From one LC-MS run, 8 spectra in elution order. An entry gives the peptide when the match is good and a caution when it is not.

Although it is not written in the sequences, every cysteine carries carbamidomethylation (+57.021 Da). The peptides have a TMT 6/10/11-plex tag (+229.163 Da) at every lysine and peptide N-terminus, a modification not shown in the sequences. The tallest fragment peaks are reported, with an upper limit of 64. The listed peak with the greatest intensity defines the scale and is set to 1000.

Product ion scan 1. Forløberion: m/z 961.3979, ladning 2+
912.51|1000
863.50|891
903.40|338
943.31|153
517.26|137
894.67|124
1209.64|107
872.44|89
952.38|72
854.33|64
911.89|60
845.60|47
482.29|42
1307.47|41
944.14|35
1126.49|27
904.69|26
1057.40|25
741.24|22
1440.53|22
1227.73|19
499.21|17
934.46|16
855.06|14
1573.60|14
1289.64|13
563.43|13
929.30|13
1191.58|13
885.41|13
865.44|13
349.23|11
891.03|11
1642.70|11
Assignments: y3 at 349.23; y5 at 517.26; y13 at 1440.53; b2 at 482.29; b5 at 741.24; b8 at 1057.40; b12 at 1573.60; b9-H3PO4 at 1126.49; b10-H3PO4 at 1307.47; b13-H2O at 1642.70; p-H3PO4^2+ at 912.51; p-H2O^2+ at 952.38
Candidate sequences:
* HDTSASTQS[Phospho]T[Phospho]PASSR (confidence 85%)

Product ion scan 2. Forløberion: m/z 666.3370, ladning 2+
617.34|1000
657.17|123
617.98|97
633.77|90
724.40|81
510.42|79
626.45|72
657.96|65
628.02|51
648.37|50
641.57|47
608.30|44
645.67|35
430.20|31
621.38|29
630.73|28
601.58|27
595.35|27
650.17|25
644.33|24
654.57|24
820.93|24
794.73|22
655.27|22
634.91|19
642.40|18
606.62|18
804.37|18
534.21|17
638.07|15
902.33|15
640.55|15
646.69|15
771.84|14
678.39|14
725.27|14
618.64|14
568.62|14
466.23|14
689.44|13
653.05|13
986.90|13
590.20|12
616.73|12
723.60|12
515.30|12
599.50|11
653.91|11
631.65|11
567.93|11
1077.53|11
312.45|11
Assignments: b2 at 430.20; b4 at 655.27; b5-H3PO4 at 724.40; p-H3PO4^2+ at 617.34; p-H2O^2+ at 657.17; b5-H3PO4 iso1 at 725.27
Candidate sequences:
* SLPQS[Phospho]PTHR (confidence 80%)
* SLPQSPT[Phospho]HR (confidence 10%)

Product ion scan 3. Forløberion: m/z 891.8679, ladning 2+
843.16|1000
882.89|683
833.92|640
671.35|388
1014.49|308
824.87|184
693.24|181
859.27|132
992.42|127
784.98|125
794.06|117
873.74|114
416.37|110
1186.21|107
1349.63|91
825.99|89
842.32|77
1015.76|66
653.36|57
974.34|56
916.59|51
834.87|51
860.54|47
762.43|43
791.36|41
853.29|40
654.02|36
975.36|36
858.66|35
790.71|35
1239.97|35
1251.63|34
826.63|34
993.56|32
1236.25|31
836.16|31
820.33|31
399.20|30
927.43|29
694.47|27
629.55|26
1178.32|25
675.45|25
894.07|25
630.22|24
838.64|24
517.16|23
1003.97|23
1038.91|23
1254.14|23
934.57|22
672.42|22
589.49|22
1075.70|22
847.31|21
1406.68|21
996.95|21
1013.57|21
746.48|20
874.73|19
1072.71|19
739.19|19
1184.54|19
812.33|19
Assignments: y4 at 416.37; y5 at 517.16; y7 at 671.35; y10 at 992.42; b5 at 791.36; y7-H2O at 653.36; y8-H2O at 820.33; y10-H2O at 974.34; b5-H3PO4 at 693.24; b7-H3PO4 at 847.31; b7-H2O at 927.43; b8-H3PO4 at 1014.49; b11-H2O at 1349.63; a6 at 860.54; p-H3PO4^2+ at 843.16; p-H2O^2+ at 882.89; y7 iso1 at 672.42; y10 iso1 at 993.56
Candidate sequences:
* SGYSS[Phospho]PGS[Phospho]PGTPGSR (confidence 60%)
* SGYS[Phospho]SPGS[Phospho]PGTPGSR (confidence 20%)
* S[Phospho]GYSSPGS[Phospho]PGTPGSR (confidence 10%)

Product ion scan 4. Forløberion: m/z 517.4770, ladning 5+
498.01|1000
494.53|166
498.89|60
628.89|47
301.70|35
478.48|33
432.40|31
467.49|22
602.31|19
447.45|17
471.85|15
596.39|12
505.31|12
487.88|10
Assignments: y3^2+ at 301.70; p-H3PO4^5+ at 498.01
Candidate sequences:
* RLPSS[Phospho]PASPS[Phospho]PKGTPEK (confidence 20%)
* RLPSS[Phospho]PAS[Phospho]PSPKGTPEK (confidence 15%)
* RLPSSPAS[Phospho]PS[Phospho]PKGTPEK (confidence 15%)
* RLPSS[Phospho]PASPSPKGT[Phospho]PEK (confidence 10%)

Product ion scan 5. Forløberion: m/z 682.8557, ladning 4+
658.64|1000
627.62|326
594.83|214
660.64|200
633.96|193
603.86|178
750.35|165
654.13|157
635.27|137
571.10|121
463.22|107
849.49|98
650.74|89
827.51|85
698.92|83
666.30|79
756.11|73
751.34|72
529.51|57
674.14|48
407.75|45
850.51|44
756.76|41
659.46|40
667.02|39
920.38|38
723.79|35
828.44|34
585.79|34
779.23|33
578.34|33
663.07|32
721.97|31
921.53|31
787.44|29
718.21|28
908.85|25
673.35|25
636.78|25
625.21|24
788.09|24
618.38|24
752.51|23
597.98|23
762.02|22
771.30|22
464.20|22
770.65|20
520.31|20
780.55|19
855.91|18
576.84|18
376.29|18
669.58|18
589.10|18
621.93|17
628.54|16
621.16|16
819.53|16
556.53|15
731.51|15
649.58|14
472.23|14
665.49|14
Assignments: y2 at 463.22; y3 at 578.34; y4 at 635.27; y5 at 750.35; y6 at 849.49; y7 at 920.38; b12^3+ at 603.86; b13^3+ at 627.62; b14^3+ at 660.64; b15^3+ at 698.92; b4-H3PO4^2+ at 407.75; b8-H3PO4^2+ at 636.78; b11-H3PO4^2+ at 787.44; b11-H2O^2+ at 827.51; b12-H3PO4^3+ at 571.10; b13-H3PO4^3+ at 594.83; p-H3PO4^4+ at 658.64; y2 iso1 at 464.20; y5 iso1 at 751.34; y6 iso1 at 850.51
Candidate sequences:
* SAKS[Phospho]EESLTSLHAVDGDSK (confidence 40%)
* S[Phospho]AKSEESLTSLHAVDGDSK (confidence 30%)
* SAKSEESLTS[Phospho]LHAVDGDSK (confidence 15%)
* SAKSEES[Phospho]LTSLHAVDGDSK (confidence 10%)

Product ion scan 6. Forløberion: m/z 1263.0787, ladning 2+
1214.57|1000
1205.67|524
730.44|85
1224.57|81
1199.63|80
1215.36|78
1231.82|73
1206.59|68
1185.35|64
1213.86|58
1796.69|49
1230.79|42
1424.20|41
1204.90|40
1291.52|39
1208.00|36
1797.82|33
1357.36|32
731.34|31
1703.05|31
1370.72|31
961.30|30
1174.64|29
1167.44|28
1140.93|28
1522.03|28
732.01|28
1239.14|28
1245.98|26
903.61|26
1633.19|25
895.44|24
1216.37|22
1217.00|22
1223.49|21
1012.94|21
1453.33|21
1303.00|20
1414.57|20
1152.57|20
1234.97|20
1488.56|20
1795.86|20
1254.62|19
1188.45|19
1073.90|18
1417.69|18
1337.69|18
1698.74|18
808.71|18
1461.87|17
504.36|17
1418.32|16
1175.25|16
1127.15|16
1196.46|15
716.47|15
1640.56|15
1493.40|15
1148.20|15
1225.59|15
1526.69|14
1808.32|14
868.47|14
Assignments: y2 at 504.36; y4 at 730.44; b6 at 895.44; b9-H3PO4 at 1152.57; p-H3PO4^2+ at 1214.57; y4 iso1 at 731.34
Candidate sequences:
* SSPAYCTS[Phospho]SSDITEPEQK (confidence 35%)
* SSPAYCTSS[Phospho]SDITEPEQK (confidence 20%)
* SSPAYCT[Phospho]SSSDITEPEQK (confidence 20%)
* SSPAYCTSSS[Phospho]DITEPEQK (confidence 15%)

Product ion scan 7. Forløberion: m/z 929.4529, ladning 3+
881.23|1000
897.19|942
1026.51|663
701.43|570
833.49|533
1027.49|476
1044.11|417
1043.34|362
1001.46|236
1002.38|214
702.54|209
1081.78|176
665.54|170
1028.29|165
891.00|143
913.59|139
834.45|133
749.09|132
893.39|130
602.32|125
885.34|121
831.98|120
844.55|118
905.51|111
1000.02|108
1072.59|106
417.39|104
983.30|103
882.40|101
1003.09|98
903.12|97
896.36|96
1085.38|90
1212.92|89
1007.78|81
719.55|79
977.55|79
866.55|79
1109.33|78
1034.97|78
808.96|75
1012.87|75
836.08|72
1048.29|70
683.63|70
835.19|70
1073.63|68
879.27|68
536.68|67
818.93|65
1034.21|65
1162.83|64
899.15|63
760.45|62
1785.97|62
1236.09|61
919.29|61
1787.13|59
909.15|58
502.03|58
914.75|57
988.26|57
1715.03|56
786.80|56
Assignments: y6 at 665.54; y8 at 833.49; y8^2+ at 417.39; y10 at 1001.46; y11 at 1072.59; y15^2+ at 749.09; y17^2+ at 881.23; y20^2+ at 1043.34; b4 at 602.32; b5 at 701.43; b7 at 913.59; b14 at 1715.03; b15 at 1785.97; b22^2+ at 1212.92; y17-H3PO4^2+ at 831.98; b14-H3PO4^2+ at 808.96; b15-H3PO4^2+ at 844.55; b19-H3PO4^2+ at 1012.87; b15^2+ or b16-H3PO4^2+ at 893.39; p-H3PO4^3+ at 897.19; b5 iso1 at 702.54; y8 iso1 at 834.45; b7 iso1 at 914.75; y11 iso1 at 1073.63; b15 iso1 at 1787.13
Candidate sequences:
* AAETVPDLPS[Phospho]PPTEAPAPASNTSTR (confidence 85%)

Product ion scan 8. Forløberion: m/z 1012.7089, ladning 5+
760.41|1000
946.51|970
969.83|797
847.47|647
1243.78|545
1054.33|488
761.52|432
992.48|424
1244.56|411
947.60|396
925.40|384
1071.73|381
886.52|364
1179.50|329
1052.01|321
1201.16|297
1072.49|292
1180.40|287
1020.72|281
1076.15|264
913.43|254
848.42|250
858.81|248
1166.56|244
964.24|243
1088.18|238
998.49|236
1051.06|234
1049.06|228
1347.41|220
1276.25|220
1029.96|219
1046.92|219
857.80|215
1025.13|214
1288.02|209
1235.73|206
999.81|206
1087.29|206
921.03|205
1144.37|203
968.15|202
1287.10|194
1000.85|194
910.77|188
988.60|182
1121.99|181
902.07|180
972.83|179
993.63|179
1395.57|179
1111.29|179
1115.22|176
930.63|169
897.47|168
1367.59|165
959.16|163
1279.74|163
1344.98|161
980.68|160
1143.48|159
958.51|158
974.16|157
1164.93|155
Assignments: y5 at 760.41; y6 at 847.47; y7 at 946.51; b13^2+ at 969.83; b15^2+ at 1071.73; b17^2+ at 1179.50; b18^2+ at 1243.78; y5 iso1 at 761.52; y6 iso1 at 848.42; y7 iso1 at 947.60
Candidate sequences:
* TQEPAEPQKDELLGFTDQSFS[Phospho]PEDAESLSVLSVVSPDTAK (confidence 45%)
* TQEPAEPQKDELLGFTDQSFSPEDAESLS[Phospho]VLSVVSPDTAK (confidence 15%)
* TQEPAEPQKDELLGFTDQSFSPEDAES[Phospho]LSVLSVVSPDTAK (confidence 10%)
* TQEPAEPQKDELLGFTDQSFSPEDAESLSVLS[Phospho]VVSPDTAK (confidence 10%)

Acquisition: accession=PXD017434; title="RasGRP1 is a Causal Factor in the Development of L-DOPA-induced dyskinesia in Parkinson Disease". This one is from Mus musculus. The study asks how striatal RasGRP1 contributes to L-DOPA-induced dyskinesia in a 6-hydroxydopamine lesioned mouse model of Parkinson disease. Striatum from wild type and RasGRP1 knockout mice treated with L-DOPA was analysed by TMT-labelled phosphoproteomics, with both genotypes multiplexed in each plex. Sample details: material: striatum; treatment: L-DOPA; extract: phosphopeptide enrichment (Fe-NTA). Peptides were produced with trypsin as the protease. Fragmentation: CID; instrument: Orbitrap Fusion. Fragment m/z values are accurate only to about 0.5.